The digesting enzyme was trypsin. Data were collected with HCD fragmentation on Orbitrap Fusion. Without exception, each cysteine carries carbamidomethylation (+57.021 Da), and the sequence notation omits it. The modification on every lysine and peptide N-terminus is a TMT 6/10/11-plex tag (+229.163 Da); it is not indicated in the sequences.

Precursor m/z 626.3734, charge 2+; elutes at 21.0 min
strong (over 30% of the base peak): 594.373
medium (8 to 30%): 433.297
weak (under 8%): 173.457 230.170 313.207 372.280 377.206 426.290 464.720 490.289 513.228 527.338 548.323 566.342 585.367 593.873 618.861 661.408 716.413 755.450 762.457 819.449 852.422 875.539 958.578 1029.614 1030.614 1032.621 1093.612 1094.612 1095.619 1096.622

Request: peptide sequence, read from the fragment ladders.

At charge 2+, a precursor m/z of 626.3734 gives a neutral mass of 1250.732 Da.

y ladder as read from the C-terminus, with water plus a proton (19.018) as the base:
y2 433.297: +414.279 = a gap that fits G + K(+229.16) (order open)
y3 548.323: +115.026 = D
y4 661.408: +113.085 = L/I
y5 762.457: +101.049 = T
y6 875.539: +113.082 = L/I
From: last y ion; to: whole peptide (MH+); difference: 376.20 = M(+15.99) with the terminal +229.16

For the b series, read from the N-terminus and start from a proton (1.007):
b1 377.206: +376.199 = M(+15.99) with the terminal +229.16
b2 490.289: +113.083 = L/I
b(n) 819.449: +329.160 = a stretch of undetermined residues
Difference between MH+ less water and the last b ion: 414.28 = a gap that fits G + K(+229.16) (order open)

Result: M[Oxidation]LTLD{414.279}, incomplete where a mass is shown. Read L as L or I.

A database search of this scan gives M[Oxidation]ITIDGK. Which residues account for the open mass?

414.279 = GK[TMT6plex] (calculated 414.279)
Whole peptide: calculated 1250.731 Da, measured 1250.732.

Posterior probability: 99%
Marked peaks:
433.297	y2+ +GK
548.323	y3+ +D
661.408	y4+ +I
762.457	y5+ +T
875.539	y6+ +I
377.206	b1+ +M[Oxidation]
490.289	b2+ +I
819.449	b5+ +TID
426.290	b2-CH4SO+
527.338	b3-CH4SO+
755.450	b5-CH4SO+
594.373	precursor-CH4SO++
230.170	whole tag